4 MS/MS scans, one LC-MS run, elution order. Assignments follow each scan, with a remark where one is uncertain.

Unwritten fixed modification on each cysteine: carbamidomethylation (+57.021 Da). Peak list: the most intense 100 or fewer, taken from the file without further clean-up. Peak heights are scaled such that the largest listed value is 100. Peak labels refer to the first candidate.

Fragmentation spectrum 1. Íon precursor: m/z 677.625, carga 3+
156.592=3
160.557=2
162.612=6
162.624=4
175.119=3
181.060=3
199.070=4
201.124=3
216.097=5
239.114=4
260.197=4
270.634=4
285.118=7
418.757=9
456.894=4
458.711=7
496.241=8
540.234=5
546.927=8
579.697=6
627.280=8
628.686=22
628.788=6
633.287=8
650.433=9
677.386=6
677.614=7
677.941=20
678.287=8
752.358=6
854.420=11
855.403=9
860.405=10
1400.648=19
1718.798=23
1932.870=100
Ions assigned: 199.07 = b2-NH3, 201.12 = y4-NH3²⁺, 216.10 = b2, 260.20 = y2, 285.12 = b3-H3PO4, 496.24 = y9²⁺, 540.23 = b10-H3PO4²⁺, 854.42 = y8, 1400.65 = y13
Putative peptide: SQS(ph)FTHNSAHADSYSALK
ID confidence: likely, 70%
Next best: SQSFTHNS(ph)AHADSYSALK (long shot, 10%); SQSFT(ph)HNSAHADSYSALK (long shot, 5%)

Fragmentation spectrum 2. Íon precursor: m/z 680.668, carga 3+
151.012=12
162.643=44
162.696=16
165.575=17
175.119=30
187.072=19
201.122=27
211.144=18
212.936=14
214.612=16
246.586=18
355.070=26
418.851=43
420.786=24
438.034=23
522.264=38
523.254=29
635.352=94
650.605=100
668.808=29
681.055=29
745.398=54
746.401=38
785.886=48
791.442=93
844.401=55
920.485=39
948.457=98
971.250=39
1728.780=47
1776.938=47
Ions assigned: 187.07 = b2, 522.26 = y4, 635.35 = y5, 791.44 = y7, 844.40 = b8, 920.49 = y8
Putative peptide: ADETKDLAFEEGVINFNK
ID confidence: very likely, 90%
Intensity explained: 28% | Protein match: Myc box-dependent-interacting protein 1 (bin1a, A0A6P6Q3U9) | Location: 37-54

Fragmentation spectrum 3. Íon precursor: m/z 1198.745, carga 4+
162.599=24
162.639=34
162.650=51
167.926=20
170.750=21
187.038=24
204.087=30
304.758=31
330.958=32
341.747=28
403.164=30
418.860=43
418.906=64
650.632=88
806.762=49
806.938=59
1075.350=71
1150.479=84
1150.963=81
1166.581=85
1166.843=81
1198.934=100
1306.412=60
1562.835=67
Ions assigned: nothing assigned
Putative peptide: none found

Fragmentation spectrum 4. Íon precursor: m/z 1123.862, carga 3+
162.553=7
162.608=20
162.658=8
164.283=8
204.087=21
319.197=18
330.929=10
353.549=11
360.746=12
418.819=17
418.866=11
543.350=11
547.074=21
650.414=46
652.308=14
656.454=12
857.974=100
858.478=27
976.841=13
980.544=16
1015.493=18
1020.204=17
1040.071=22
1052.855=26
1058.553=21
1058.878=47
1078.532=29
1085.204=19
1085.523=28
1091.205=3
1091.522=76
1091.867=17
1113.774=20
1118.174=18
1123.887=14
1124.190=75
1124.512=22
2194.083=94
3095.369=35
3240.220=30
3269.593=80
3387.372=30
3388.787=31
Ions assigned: nothing assigned
Putative peptide: unassigned

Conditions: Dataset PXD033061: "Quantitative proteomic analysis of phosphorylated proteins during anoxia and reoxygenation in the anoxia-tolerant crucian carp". This one is from Carassius carassius. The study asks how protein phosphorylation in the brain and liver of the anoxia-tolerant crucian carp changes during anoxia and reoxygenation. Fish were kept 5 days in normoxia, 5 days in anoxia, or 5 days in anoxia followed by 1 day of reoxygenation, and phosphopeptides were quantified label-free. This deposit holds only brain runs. Cleaved with trypsin. Run on Q Exactive.